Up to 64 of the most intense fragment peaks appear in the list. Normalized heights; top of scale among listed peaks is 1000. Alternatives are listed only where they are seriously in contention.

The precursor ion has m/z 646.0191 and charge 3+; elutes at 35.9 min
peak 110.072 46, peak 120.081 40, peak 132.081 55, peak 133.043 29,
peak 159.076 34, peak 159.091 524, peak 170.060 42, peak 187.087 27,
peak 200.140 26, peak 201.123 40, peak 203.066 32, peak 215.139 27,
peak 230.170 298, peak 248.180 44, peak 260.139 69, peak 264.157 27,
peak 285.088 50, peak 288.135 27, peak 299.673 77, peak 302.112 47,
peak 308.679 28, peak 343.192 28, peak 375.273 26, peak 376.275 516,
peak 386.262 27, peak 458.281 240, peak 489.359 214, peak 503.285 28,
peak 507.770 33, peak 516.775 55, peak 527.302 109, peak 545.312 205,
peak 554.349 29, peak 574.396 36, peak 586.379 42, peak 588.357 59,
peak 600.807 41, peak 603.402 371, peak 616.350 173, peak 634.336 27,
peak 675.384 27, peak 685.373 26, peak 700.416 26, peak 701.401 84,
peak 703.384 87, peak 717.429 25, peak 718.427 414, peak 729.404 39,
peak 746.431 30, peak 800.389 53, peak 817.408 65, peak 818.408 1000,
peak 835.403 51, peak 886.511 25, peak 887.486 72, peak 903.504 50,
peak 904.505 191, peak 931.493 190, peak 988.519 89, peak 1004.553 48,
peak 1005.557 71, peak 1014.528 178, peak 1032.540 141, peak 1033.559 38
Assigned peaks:
376.275	y1
489.359	y2
603.402	y3
718.427	y4
904.505	y5
1005.557	y6
503.285	y6(2+)
458.281	b1
545.312	b2
616.350	b3
308.679	b3(2+)
703.384	b4
818.408	b5
931.493	b6
1032.540	b7
516.775	b7(2+)
586.379	y3-NH3
700.416	y4-H2O
701.401	y4-NH3
887.486	y5-NH3
527.302	b2-H2O
264.157	b2-H2O(2+)
299.673	b3-H2O(2+)
685.373	b4-H2O
343.192	b4-H2O(2+)
1014.528	b7-H2O
507.770	b7-H2O(2+)
600.807	b8-H2O(2+)
588.357	a3
675.384	a4
903.504	a6
159.076	internal SA
203.066	internal SD
215.139	internal LT
260.139	internal TW-CO
288.135	internal TW
302.112	internal WD
159.091	immonium W
230.170	cleaved tag
Peptide matches:
1) (tmt)-K(succ)SASDLTWDNLK(tmt), 90%
Modified residues: a TMT 6/10/11-plex tag on the N-terminus, succinylation on K1 and a TMT 6/10/11-plex tag on K12
Chemical formula: C80[13C]8H140N18[15N]2O28
Precursor error: -0.0 ppm
Bond coverage: 11 of 11
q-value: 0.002
Protein's organism: Homo sapiens
Observed mass: 1935.035 Da
Residues the ladder does not order: none

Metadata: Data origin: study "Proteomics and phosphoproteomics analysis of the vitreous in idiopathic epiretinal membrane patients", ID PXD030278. The sample was prepared from Homo sapiens. The sample: material: vitreous humor. Proteins were cut into peptides with trypsin. Setup: Orbitrap Exploris 480, HCD.